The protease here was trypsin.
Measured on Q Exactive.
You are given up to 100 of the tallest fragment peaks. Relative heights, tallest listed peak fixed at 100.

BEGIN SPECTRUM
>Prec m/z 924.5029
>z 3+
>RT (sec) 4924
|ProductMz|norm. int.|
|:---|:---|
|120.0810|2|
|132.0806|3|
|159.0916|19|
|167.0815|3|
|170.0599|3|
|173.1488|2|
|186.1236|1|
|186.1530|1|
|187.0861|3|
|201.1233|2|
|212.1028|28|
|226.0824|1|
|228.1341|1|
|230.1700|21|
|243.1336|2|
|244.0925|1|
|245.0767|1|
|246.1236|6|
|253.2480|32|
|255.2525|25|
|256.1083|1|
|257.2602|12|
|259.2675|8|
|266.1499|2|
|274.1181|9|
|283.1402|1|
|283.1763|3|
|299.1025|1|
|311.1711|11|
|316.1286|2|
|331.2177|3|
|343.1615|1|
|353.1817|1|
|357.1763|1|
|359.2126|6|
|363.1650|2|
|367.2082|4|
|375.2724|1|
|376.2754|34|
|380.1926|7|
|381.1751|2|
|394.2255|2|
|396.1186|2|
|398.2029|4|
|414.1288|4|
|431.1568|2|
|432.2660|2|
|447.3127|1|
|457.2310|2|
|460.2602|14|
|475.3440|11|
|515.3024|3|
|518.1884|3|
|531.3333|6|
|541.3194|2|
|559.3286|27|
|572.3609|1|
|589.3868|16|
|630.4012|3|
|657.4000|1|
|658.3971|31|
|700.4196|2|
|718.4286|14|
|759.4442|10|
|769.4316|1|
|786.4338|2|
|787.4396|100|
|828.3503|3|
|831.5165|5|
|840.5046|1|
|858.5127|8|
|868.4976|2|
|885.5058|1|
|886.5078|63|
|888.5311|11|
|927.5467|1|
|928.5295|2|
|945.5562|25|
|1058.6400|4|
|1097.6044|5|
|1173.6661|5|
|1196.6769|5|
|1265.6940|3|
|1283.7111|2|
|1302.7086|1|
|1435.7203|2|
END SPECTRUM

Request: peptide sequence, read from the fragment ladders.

The neutral mass of the precursor (m/z 924.5029, 3+) is 2770.487 Da.

For the y series, read from the C-terminus and start from water plus a proton (19.018):
y1 376.2754: +357.2576 = K(+229.16)
y2 475.3440: +99.0686 = V
y3 589.3868: +114.0428 = N
y4 718.4286: +129.0418 = E
y5 831.5165: +113.0879 = L/I
y6 888.5311: +57.0146 = G
y7 945.5562: +57.0251 = G
y8 1058.6400: +113.0838 = L/I
y9 1173.6661: +115.0261 = D
y10 1302.7086: +129.0425 = E
Final y -> MH+: 1468.79 = a gap of unknown composition

b series, N-terminal end first, starting from the mass of a proton (1.007):
b1 359.2126: +358.2053 = E with the terminal +229.16
b2 460.2602: +101.0476 = T
b3 559.3286: +99.0684 = V
b4 658.3971: +99.0685 = V
b5 787.4396: +129.0425 = E
b6 886.5078: +99.0682 = V
b8 1097.6044: +211.0966 = maybe N + P; order not shown
b9 1196.6769: +99.0725 = V
b10 1283.7111: +87.0342 = S

b 1283.7111 plus y 1302.7086 differs from the neutral mass plus two protons by 186.08 = W

What the steps support is [TMT6plex]-ETVVEV{211.0966}VSWEDLGGLENVK[TMT6plex]; they leave the rest open. L stands for leucine or isoleucine, which have the same mass.

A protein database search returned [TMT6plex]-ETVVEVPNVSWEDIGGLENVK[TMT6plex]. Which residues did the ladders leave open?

211.0966 Da is PN, whose residues add up to 211.096.
Peptide mass: 2770.479 Da (calculated).

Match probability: 99%
Fragment assignments:
m/z 159.0916: W immonium
m/z 201.1233: int TV
m/z 212.1028: int PN
m/z 226.0824: int EN-H2O
m/z 228.1341: int IGG
m/z 230.1700: tag ion
m/z 243.1336: int LE
m/z 244.0925: int EN
m/z 245.0767: int ED
m/z 246.1236: int SW-CO
m/z 256.1083: int SW-H2O
m/z 274.1181: int SW
m/z 311.1711: int VPN
m/z 316.1286: int WE
m/z 331.2177: a1
m/z 343.1615: int ENV
m/z 357.1763: int LEN
m/z 359.2126: b1
m/z 376.2754: y1
m/z 398.2029: int PNVS
m/z 431.1568: int WED
m/z 432.2660: a2
m/z 460.2602: b2
m/z 475.3440: y2
m/z 518.1884: int SWED
m/z 531.3333: a3
m/z 541.3194: b3-H2O
m/z 559.3286: b3
m/z 572.3609: y3-NH3
m/z 589.3868: y3
m/z 630.4012: a4
m/z 658.3971: b4
m/z 700.4196: y4-H2O
m/z 718.4286: y4
m/z 759.4442: a5
m/z 769.4316: b5-H2O
m/z 787.4396: b5
m/z 831.5165: y5
m/z 858.5127: a6
m/z 868.4976: b6-H2O
m/z 886.5078: b6
m/z 888.5311: y6
m/z 927.5467: y7-H2O
m/z 928.5295: y7-NH3
m/z 945.5562: y7
m/z 1058.6400: y8
m/z 1097.6044: b8
m/z 1173.6661: y9
m/z 1196.6769: b9
m/z 1265.6940: b10-H2O
m/z 1283.7111: b10
m/z 1302.7086: y10